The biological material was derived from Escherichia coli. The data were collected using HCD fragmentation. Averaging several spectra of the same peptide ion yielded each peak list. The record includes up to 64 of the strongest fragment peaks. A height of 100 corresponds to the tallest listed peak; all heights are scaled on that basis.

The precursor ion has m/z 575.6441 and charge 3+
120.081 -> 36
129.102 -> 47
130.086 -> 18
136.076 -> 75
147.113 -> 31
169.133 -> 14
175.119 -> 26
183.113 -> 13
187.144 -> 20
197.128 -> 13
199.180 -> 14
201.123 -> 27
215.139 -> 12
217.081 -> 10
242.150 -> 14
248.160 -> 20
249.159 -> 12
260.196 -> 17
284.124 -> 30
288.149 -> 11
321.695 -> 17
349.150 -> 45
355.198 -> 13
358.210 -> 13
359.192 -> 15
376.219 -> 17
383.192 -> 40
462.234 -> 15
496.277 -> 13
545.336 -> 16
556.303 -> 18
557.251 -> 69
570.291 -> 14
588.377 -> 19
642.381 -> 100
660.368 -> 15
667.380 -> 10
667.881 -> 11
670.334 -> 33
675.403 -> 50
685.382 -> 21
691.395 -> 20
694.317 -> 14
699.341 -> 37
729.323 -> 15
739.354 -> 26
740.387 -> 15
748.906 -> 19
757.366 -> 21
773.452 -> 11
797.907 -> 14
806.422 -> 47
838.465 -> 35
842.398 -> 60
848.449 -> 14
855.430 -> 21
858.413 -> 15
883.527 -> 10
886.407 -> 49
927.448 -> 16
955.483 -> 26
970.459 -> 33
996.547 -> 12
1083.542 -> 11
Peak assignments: 147.11 is y1 +K, 260.20 is y2 +I, 642.38 is y6, 321.70 is y6++, 883.53 is y8 +LQ, 691.40 is y12++, 748.91 is y13++ +D, 806.42 is y14++ +D, 842.40 is b7, 955.48 is b8 +L, 1083.54 is b9 +Q, 129.10 is y1-H2O, 130.09 is y1-NH3, 740.39 is y13-NH3++, 797.91 is y14-NH3++, 201.12 is a2, 284.12 is internal-PGE, 383.19 is internal-PGEV, 496.28 is internal-PGEVI
Best candidate: IDDNRIDLQPGEVIK - confident, 99%
PTMs: none | Share of listed intensity explained: 36% | Backbone bonds with an ion: 8 of 14 | Protein match: Sulfate adenylyltransferase subunit 2 (cysD, P21156) | Taxon: Escherichia coli | Order taken from the database: N4-D7, P10-V13